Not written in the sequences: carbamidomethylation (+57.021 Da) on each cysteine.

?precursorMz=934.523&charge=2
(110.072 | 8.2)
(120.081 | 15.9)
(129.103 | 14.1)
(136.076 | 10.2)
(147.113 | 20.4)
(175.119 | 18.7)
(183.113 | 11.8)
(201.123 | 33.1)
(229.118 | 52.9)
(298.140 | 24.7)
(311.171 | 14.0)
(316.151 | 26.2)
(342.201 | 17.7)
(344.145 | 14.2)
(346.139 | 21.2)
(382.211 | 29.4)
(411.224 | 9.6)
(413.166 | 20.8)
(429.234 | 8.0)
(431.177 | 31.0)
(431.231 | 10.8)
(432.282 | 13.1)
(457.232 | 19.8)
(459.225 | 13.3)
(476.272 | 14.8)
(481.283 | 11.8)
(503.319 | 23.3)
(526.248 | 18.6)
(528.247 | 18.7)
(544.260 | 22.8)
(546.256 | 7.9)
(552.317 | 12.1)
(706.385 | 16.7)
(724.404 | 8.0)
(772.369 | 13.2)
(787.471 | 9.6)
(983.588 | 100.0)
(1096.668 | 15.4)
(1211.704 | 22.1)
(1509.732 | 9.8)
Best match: IDLDSLDIPVNAVATALK (confidence 0.99)
Chemical formula: C83H142N20O28; Bonds covered: 11 of 17; Neutral mass: 1867.031 Da; Order taken from the database: I1-D2, P9-V10, N11-V13, T15-L17
Peak identities:
- 147.11: y1
- 432.28: y4
- 503.32: y5
- 787.47: y8
- 983.59: y10
- 1096.67: y11
- 1211.70: y12
- 229.12: b2
- 342.20: b3
- 457.23: b4
- 544.26: b5
- 772.37: b7
- 129.10: y1-18
- 526.25: b5-18
- 201.12: a2
- 429.23: a4
- 298.14: int(LDS-18)
- 311.17: int(PVN)
- 316.15: int(LDS)
- 344.15: int(DLD)
- 382.21: int(PVNA)
- 431.18: int(DLDS)
- 552.32: int(PVNAVA)

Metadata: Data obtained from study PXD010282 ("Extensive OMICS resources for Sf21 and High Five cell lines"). The study's record names Spodoptera frugiperda and Trichoplusia ni. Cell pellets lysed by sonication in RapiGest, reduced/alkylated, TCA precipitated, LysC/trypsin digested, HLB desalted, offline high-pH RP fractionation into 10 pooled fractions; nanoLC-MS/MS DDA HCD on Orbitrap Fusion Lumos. Recorded for this sample: strain: Sf21; material: cells; extract: tryptic peptides, high pH reversed-phase prefractionated; method: MaxQuant Andromeda peak list, HCD FTMS. Digestion of the proteins employed trypsin. Fragment peaks have been charge-reduced to 1+ wherever their charge could be determined.